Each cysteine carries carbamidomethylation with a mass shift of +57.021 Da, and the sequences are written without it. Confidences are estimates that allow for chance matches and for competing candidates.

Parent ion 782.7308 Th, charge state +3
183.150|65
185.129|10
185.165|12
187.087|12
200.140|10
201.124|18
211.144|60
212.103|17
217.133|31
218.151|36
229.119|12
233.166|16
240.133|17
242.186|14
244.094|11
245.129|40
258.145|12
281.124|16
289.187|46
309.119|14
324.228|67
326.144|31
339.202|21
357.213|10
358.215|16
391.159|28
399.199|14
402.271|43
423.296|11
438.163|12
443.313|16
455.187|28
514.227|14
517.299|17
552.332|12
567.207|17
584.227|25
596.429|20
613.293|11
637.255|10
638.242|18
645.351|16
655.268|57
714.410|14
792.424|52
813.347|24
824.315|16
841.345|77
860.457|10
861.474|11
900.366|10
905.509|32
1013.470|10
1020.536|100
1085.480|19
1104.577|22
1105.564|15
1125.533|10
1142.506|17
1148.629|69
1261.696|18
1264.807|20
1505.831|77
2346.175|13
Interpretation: PGGNEEAWPFIKDIFQDIAAK [99%]
Modifications: none
Molecular formula: C109H160N26O32
Calculated mass: 2345.1692 Da
Mass error: +0.6 ppm
Intensity explained: 67%
Bonds covered: 16 of 20
Peptide ends: one end was not made by the enzyme
What each peak is:
185.129 int(IA)
200.140 y2-H2O
201.124 y2-NH3
212.103 b3
217.133 int(PF-CO)
218.151 y2
229.119 int(DI)
242.186 int(IK)
244.094 int(NE)
245.129 int(PF)
289.187 y3
309.119 b4-NH3
326.144 b4
357.213 int(IKD)
358.215 int(PFI)
391.159 int(FQD)
402.271 y4
438.163 b5-NH3
455.187 b5
517.299 y5
567.207 b6-NH3
584.227 b6
637.255 b7-H2O
638.242 b7-NH3
645.351 y6
655.268 b7
792.424 y7
813.347 a8
824.315 b8-NH3
841.345 b8
905.509 y8
1020.536 y9
1085.480 b10
1148.629 y10
1261.696 y11
1505.831 y13
2346.175 precursor

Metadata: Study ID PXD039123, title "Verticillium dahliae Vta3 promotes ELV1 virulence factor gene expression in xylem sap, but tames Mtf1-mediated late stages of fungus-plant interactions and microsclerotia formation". Biological source: Verticillium dahliae JR2. Mycelium grown 5 days in potato dextrose medium; protein extraction, GFP-Trap agarose pull-down, chloroform-methanol extraction, trypsin digest with RapiGest, StageTip cleanup; nanoLC-MS/MS on Q Exactive HF (HCD), MaxQuant/Perseus label-free analysis. Sample conditions: strain: JR2; material: mycelium; medium: potato dextrose medium; time: 5 days growth; extract: GFP-Trap pull-down eluate. The enzyme used for digestion was trypsin. Run on Q Exactive HF. Charge deconvolution was applied to those fragments whose charge was readable.